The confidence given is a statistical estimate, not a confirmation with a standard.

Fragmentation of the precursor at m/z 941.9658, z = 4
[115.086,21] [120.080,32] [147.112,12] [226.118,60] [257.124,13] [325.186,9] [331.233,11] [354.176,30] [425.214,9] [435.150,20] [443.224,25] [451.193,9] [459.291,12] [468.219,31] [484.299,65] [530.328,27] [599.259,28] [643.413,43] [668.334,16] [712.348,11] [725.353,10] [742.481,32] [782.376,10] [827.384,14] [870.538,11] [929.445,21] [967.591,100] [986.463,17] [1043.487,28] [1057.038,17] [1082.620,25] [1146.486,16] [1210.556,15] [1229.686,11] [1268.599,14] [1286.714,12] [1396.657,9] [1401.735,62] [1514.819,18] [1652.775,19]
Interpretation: LAGSNPQGGFGGPQQQQPQQNMLN[Deamidated]GFDPQVLAQALK 90%
Chemical formula: C163H254N48O53S | Monoisotopic mass: 3763.8377 Da | Error: -0.9 ppm | Matched intensity: 92% | Cleavages seen: 23 of 35 | Observed mass: 3763.834 Da
Ion assignments: 120.080: immonium F; 147.112: y1; 226.118: int PQ; 257.124: int QQ; 325.186: int PQV; 331.233: y3; 354.176: int PQQ; 425.214: b5-H2O; 435.150: int N[Deamidated]GFD; 443.224: b5; 459.291: y4; 468.219: int PQQN; 484.299: y9++; 530.328: y5; 599.259: int PQQNM; 643.413: y6; 668.334: b7; 712.348: int PQQNML; 725.353: b8; 742.481: y7; 782.376: b9; 870.538: y8; 929.445: b10; 967.591: y9; 986.463: b11; 1043.487: b12; 1057.038: y19++; 1082.620: y10; 1229.686: y11; 1268.599: b14; 1286.714: y12; 1396.657: b15; 1401.735: y13; 1514.819: y14; 1652.775: b17

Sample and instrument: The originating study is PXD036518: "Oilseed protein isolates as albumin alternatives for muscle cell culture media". Peptides were generated by digestion with trypsin. Instrument used: Orbitrap Exploris 480. Fragmentation used: HCD.